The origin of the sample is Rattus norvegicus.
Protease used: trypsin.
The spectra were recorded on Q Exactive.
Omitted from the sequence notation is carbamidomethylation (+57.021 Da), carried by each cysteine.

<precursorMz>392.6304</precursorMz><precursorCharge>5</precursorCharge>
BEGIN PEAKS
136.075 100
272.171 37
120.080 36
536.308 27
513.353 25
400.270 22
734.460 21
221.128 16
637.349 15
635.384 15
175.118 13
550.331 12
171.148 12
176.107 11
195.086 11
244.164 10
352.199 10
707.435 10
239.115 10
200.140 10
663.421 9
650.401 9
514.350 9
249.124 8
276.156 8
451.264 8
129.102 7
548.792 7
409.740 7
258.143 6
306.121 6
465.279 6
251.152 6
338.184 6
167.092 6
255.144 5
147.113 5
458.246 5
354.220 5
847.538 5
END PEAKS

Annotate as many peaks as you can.
136.075  immonium Y
167.092  GH-CO internal
171.148  a2
175.118  y1
195.086  GH internal
239.115  TH internal
251.152  HL internal
255.144  y2-NH3
272.171  y2
338.184  VTH internal
352.199  THL internal
354.220  y6²⁺
400.270  y3
409.740  y7-NH3²⁺
451.264  VTHL internal
513.353  y4
550.331  b5
650.401  y5
663.421  b6
707.435  y6
734.460  b7
847.538  b8

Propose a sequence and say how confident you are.
VVTHLLALYNQGHIKPR (prob. 0.99)

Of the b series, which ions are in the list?
b5, b6, b7 and b8.

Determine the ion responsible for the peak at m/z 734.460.
At m/z 734.460 the ion is b7, which denotes the first 7 residues (VVTHLLA), charge 1+.